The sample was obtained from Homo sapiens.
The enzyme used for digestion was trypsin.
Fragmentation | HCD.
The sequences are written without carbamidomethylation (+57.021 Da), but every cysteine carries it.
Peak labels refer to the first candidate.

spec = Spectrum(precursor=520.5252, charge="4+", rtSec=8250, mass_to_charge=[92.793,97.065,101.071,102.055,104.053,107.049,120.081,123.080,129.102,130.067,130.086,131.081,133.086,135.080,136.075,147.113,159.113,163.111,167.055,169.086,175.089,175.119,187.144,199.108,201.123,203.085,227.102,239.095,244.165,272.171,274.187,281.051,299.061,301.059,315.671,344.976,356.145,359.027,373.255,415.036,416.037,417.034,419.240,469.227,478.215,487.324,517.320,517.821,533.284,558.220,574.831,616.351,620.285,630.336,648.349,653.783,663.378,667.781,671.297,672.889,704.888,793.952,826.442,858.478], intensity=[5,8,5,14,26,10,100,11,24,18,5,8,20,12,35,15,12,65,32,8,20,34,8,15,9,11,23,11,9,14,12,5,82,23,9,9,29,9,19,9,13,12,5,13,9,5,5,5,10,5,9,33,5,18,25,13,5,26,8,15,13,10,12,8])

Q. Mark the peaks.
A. immonium F (120.08) | y1 (175.12) | y10-CH4SO^2 (616.35) | internal PEE (356.15) | immonium M (104.05) | y10^2 (648.35) | a2 (175.09) | y3 (373.26) | y11-CH4SO^2 (672.89) | immonium E (102.06) | internal PEEI (469.23) | y11^2 (704.89) | y2 (274.19) | b2 (203.09) | y9^2 (574.83) | y8^2 iso1 (517.82) | y8^2 (517.32) | b5 (558.22)

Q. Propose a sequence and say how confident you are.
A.
1. MAPEEIIM(ox)DRPFLFVVR, 0.99

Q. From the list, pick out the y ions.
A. y1, y2, y3, y8, y9, y10 and y11.

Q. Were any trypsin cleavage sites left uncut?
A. No.

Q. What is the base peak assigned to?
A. You are looking at immonium F at m/z 120.081, which corresponds to the immonium ion of phenylalanine.

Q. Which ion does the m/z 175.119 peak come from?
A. m/z 175.119 is assigned as y1, that is, the last residue (R), charge 1+.